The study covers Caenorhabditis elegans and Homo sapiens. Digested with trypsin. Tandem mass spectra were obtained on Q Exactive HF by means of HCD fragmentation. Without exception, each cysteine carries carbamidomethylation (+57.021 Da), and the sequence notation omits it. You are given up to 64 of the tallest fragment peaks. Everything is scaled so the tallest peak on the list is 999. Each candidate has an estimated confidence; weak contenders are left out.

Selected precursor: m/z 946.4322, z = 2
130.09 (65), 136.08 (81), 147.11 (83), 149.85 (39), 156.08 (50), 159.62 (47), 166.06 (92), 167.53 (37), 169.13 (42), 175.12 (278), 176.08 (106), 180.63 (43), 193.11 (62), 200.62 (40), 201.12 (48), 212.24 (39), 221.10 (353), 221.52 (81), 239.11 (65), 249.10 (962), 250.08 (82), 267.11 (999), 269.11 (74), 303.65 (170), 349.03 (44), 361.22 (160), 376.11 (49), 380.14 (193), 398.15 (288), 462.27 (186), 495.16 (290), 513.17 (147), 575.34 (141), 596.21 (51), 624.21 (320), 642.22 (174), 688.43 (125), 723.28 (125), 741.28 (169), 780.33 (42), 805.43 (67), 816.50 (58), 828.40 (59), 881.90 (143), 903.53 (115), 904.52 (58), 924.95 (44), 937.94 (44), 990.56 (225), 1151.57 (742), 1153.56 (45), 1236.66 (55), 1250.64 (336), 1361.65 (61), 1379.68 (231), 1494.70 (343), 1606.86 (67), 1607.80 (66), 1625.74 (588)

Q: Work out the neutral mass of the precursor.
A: Result 1890.850 Da; calc: (m/z − 1.00728) × 2.

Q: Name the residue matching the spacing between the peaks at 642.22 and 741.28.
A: The observed gap, 99.06, agrees with the residue mass of valine (V), 99.07.

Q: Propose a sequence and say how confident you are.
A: EHMDEVCSSQ[+0.9840]LLTSVR
Confidence: 85%

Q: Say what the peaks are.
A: 175.12 -> y1; 239.11 -> a2; 249.10 -> b2-H2O; 267.11 -> b2; 269.11 -> int. HM; 361.22 -> y3; 376.11 -> int. MDE; 380.14 -> b3-H2O; 398.15 -> b3; 462.27 -> y4; 495.16 -> b4-H2O; 513.17 -> b4; 575.34 -> y5; 624.21 -> b5-H2O; 642.22 -> b5; 688.43 -> y6; 723.28 -> b6-H2O; 741.28 -> b6; 881.90 -> y15²⁺; 1151.57 -> y10; 1250.64 -> y11; 1361.65 -> y12-H2O; 1379.68 -> y12; 1494.70 -> y13; 1625.74 -> y14